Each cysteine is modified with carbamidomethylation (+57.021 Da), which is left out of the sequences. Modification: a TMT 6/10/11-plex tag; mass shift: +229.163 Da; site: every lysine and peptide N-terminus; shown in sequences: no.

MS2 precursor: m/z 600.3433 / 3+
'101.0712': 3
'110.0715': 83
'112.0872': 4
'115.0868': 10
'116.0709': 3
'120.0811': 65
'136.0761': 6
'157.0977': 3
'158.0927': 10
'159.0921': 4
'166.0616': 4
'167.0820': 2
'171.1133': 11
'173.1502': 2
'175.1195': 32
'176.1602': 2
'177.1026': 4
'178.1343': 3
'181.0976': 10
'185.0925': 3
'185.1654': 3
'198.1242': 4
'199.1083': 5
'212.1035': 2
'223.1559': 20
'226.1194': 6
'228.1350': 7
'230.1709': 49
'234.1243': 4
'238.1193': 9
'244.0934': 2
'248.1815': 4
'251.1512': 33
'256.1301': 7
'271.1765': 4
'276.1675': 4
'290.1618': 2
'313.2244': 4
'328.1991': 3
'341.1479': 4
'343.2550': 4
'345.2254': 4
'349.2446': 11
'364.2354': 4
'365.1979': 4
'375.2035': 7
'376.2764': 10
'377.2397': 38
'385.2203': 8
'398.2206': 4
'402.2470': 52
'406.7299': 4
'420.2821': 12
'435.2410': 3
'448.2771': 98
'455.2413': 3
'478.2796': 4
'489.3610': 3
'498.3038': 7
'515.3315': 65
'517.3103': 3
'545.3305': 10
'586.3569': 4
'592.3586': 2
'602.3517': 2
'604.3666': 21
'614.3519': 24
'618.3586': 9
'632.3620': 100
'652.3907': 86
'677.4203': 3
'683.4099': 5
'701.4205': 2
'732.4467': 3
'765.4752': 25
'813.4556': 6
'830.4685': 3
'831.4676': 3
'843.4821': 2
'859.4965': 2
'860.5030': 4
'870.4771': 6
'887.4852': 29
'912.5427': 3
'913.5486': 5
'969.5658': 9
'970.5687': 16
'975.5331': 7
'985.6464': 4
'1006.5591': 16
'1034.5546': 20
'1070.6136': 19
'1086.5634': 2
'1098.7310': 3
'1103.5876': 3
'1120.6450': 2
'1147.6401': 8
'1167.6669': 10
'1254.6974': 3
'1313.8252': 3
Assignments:
Imm-H: 110.0715
Imm-R-NH3: 112.0872
Imm-F: 120.0811
int. PS-CO: 157.0977
y1-NH3: 158.0927
int. PS-H2O: 167.0820
int. LG: 171.1133
y1: 175.1195
int. PT-H2O: 181.0976
int. PS: 185.0925
int. PT: 199.1083
int. LH-CO: 223.1559
int. LGG: 228.1350
cleaved tag: 230.1709
int. APS-H2O: 238.1193
int. LH: 251.1512
int. APS: 256.1301
y2-NH3: 271.1765
y3-NH3: 328.1991
y3: 345.2254
a1: 349.2446
int. LHL: 364.2354
b1: 377.2397
y4-NH3: 385.2203
int. FLH: 398.2206
y4: 402.2470
a2: 420.2821
b2: 448.2771
int. GFLH: 455.2413
y5-NH3: 498.3038
y5: 515.3315
b3: 545.3305
a4: 604.3666
b4-H2O: 614.3519
b4: 632.3620
y6: 652.3907
y7: 765.4752
b6: 830.4685
b7: 887.4852
y8: 912.5427
y9: 969.5658
a8: 1006.5591
b8: 1034.5546
y10: 1070.6136
b9: 1147.6401
y11: 1167.6669
y12: 1254.6974
Putative peptide: FAPSPTGFLHLGGLR, probability 0.99
Mods: only the fixed ones; Precursor mass error: -0.7 ppm; Share of listed intensity explained: 83%; Bonds covered: 13 of 14; Species: Homo sapiens; Neutral mass: 1798.008 Da; Order not fixed by the main ion series: G13-L14

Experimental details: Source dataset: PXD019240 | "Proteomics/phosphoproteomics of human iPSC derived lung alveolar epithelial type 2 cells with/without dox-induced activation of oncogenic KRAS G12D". This sample is of Homo sapiens origin. The sample: strain: iPSC line with NKX2-1 GFP and SFTPC tdTomato reporters; material: iPSC-derived alveolar epithelial type 2 cells; genotype: doxycycline-inducible KRAS G12D in AAVS1; extract: whole proteome; tmt mix: doxycycline vs vehicle. Cleavage enzyme: trypsin. For these measurements the instrument was Q Exactive HF-X. Note that fragments of known charge are reported as if singly charged.